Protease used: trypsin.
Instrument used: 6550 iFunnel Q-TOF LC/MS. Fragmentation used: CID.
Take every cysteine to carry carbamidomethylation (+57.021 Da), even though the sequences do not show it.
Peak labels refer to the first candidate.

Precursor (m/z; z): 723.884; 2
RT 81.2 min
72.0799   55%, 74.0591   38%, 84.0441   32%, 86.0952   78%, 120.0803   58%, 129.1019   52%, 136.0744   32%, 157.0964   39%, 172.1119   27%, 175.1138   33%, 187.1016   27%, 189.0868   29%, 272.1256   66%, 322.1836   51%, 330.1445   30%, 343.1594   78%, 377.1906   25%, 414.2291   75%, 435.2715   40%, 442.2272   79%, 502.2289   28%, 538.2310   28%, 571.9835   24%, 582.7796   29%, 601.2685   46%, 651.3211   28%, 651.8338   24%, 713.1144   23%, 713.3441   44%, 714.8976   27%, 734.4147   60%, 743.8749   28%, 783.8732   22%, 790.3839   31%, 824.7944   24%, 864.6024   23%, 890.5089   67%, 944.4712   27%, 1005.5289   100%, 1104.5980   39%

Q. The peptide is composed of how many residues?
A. A total of 14 residues.

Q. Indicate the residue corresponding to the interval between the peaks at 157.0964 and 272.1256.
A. Gap of 115.0292 observed, consistent with residue mass 115.0269 for aspartate (D).

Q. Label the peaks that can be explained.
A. y2 (322.1836) | y3 (435.2715) | y6 (734.4147) | y8 (890.5089) | y9 (1005.5289) | y10 (1104.5980) | b2 (157.0964) | b3 (272.1256) | b4 (343.1594) | b5 (442.2272) | b8 (713.3441) | a2 (129.1019) | a5 (414.2291) | immonium V (72.0799) | immonium E-H2O (84.0441) | immonium L/I (86.0952) | immonium F (120.0803)

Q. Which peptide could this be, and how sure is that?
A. GVDAVDGVEAVLFR
Confidence: firm, 99%